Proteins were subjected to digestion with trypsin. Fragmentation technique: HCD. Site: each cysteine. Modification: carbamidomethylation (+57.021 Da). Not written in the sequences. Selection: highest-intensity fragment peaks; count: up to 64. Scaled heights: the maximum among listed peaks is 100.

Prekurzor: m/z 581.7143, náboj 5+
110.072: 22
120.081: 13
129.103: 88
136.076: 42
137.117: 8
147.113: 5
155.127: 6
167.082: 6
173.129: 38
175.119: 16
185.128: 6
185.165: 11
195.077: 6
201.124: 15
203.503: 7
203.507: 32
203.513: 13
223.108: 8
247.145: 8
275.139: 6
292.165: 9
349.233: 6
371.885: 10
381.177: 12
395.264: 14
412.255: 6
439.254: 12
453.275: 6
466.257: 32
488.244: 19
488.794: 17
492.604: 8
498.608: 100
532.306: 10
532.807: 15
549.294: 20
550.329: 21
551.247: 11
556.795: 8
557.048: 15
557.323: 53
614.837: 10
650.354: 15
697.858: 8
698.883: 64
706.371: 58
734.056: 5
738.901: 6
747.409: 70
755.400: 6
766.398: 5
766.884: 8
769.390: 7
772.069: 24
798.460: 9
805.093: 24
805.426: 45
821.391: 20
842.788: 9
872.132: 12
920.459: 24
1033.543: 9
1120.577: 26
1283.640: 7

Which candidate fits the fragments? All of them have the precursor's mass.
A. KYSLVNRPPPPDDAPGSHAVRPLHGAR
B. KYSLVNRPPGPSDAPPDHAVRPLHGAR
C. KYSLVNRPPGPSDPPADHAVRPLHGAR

Candidate C: KYSLVNRPPGPSDPPADHAVRPLHGAR. b and y ion matches: 10 for A, 14 for B and 17 for C.

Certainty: 99%
Fragment assignments:
175.119 → y1
453.275 → y8(2+)
488.794 → y9(2+)
557.323 → y10(2+)
371.885 → y10(3+)
614.837 → y11(2+)
650.354 → y12(2+)
698.883 → y13(2+)
466.257 → y13(3+)
747.409 → y14(2+)
498.608 → y14(3+)
734.056 → y21(3+)
772.069 → y22(3+)
805.093 → y23(3+)
842.788 → y24(3+)
292.165 → b2
706.371 → b13(2+)
738.901 → y14-NH3(2+)
275.139 → b2-NH3
697.858 → b13-NH3(2+)
173.129 → internal SL-CO
201.124 → internal SL
381.177 → internal DPPA
551.247 → internal PPGPSD
110.072 → imm H
136.076 → imm Y
805.426 → y23(3+) 13C